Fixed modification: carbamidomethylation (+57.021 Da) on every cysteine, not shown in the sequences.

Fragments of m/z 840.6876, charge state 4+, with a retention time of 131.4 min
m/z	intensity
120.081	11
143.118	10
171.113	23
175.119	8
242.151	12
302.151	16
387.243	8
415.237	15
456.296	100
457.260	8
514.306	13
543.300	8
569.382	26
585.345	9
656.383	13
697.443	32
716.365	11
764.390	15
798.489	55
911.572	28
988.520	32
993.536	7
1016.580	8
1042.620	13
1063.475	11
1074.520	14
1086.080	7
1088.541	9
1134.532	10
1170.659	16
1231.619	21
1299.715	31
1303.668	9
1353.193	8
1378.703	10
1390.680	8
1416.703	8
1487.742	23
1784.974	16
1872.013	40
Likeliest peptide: AVAPGFIVSDMTDALSDELKEQMLTQIPLAR
P(correct): 99%
PTMs: none
Error: +1.8 ppm
Backbone bonds with an ion: 18 of 30
Cleavage: one end was not made by the enzyme
Order not fixed by the main ion series: A1-V2, P4-F6, V8-M11, D13-L15, D17-E18, L19-K20, P28-A30
Explained peaks: y1 175.119; y4 456.296; y5 569.382; y6 697.443; y7 798.489; y8 911.572; y9 1042.620; y10 1170.659; y11 1299.715; y13+++ 514.306; y15 1784.974; y16 1872.013; y19++ 1086.080; b2 171.113; b3 242.151; b6 543.300; b7 656.383; b11 1088.541; a2 143.118; int(PGF) 302.151; int(PGFI) 415.237; Imm-F 120.081

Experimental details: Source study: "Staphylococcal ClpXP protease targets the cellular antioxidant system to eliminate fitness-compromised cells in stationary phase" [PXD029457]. Species of origin: Staphylococcus aureus. Protein cleavage by trypsin. Measured on Orbitrap Fusion Lumos.